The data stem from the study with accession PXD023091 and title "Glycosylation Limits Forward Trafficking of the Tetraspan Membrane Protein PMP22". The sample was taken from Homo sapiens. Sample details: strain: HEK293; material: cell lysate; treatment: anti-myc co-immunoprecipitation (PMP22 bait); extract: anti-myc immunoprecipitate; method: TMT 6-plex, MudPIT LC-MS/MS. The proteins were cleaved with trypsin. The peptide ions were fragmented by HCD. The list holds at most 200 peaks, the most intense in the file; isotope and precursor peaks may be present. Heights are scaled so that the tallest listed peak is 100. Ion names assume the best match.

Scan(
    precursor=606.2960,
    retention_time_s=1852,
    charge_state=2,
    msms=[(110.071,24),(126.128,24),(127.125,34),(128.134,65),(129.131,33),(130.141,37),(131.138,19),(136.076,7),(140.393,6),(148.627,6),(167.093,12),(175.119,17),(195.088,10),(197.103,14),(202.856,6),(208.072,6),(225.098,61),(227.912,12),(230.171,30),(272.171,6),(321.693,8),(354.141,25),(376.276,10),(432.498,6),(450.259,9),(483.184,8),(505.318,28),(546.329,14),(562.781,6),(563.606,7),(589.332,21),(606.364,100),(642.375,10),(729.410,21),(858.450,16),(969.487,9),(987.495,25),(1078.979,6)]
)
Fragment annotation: reporter ion at 128.13; b2 at 225.10; reporter ion at 130.14; reporter ion at 127.13; reporter ion at 129.13; cleaved tag at 230.17; y2 at 505.32; y6 at 987.50; b3 at 354.14; reporter ion at 126.13; H immonium at 110.07; y4 at 729.41; reporter ion at 131.14; y5 at 858.45; a2 at 197.10; y3 at 642.38; y6-H2O at 969.49; b4 at 483.18; y7++ at 562.78
Best match: SHEESHK(tmt)E, almost certain
Mods: a TMT 6/10/11-plex tag on K7; Formula: C47[13C]4H79N14[15N]O19; Calculated mass: 1210.5781 Da; Species: Homo sapiens; Neutral mass: 1210.577 Da; Residues whose order the peaks leave open: K7-E8